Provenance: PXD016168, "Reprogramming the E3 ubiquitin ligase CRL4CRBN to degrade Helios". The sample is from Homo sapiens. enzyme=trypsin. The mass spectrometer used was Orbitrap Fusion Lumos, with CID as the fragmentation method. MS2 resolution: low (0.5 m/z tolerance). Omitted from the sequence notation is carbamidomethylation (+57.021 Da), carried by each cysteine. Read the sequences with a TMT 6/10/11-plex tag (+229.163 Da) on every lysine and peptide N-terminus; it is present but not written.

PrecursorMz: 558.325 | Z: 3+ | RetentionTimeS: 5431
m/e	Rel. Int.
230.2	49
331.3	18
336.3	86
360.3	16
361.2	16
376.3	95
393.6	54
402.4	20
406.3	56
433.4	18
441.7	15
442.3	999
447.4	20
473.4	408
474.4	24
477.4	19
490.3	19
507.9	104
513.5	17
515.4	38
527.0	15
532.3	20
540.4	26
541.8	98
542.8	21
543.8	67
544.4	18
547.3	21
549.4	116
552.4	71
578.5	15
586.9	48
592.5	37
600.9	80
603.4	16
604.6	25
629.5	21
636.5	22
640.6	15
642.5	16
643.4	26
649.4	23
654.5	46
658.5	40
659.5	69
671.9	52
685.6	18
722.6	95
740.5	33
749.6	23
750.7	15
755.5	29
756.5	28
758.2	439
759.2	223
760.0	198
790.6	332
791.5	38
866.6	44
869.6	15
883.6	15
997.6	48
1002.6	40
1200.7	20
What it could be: {"TALRPDMWPK": "high"}
Monoisotopic mass: 1671.9536 Da
Matched intensity: 55%
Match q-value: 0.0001
Protein match: Transformation/transcription domain-associated protein (TRRAP, Q9Y4A5)
Protein positions: 2132-2141
Residues whose order the peaks leave open: P5-D6
Fragment matches:
b1: 331.3
b4^2: 336.3
y1: 376.3
b2: 402.4
b6^2: 442.3
y2: 473.4
y2 iso1: 474.4
b7^2: 507.9
b3: 515.4
b8^2: 600.9
y8^2: 636.5
b9^2: 649.4
b4-NH3: 654.5
y3: 659.5
y9^2: 671.9
y4: 790.6
y4 iso1: 791.5
b6-NH3: 866.6
b6: 883.6
b7-NH3: 997.6
y6: 1002.6
b8: 1200.7